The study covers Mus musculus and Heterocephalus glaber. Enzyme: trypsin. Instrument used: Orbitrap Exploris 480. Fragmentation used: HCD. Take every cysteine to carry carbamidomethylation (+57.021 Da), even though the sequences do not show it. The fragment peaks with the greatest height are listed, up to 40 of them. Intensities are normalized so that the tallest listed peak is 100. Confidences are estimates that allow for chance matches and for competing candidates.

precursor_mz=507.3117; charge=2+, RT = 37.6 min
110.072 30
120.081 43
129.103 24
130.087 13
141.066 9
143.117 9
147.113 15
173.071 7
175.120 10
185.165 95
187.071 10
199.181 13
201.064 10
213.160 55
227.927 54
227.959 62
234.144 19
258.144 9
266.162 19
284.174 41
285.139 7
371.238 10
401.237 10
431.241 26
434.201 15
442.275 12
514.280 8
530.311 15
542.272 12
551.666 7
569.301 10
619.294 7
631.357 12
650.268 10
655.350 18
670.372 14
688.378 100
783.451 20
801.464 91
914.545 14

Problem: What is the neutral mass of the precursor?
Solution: Evaluating 2 × (m/z − 1.00728) gives 1012.609 Da.

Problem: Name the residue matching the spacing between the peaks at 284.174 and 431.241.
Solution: The gap comes to 147.067. The residue that fits is phenylalanine (F), residue mass 147.068.

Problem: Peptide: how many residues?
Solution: Length: 9 residues.

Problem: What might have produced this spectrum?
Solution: VLIGTVFHK (almost certain)

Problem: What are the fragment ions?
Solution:
y6 688.38
a2 185.17
y7 801.46
b2 213.16
F immonium 120.08
y2 284.17
H immonium 110.07
y3 431.24
y1-H2O 129.10
y7-H2O 783.45
y2-H2O 266.16
y4 530.31
y1 147.11
y8 914.55
y6-H2O 670.37
y1-NH3 130.09
y5 631.36
y7++ 401.24
internal GTV 258.14

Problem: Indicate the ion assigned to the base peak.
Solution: The annotation at m/z 688.378 is y6, which stands for the last 6 residues (GTVFHK), charge 1+.

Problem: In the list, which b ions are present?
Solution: b2.

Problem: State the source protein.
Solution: Paraoxonase (PON1, A0A0P6IYE8, Heterocephalus glaber), residues 341 to 349; number of other genes with the same peptide: 1.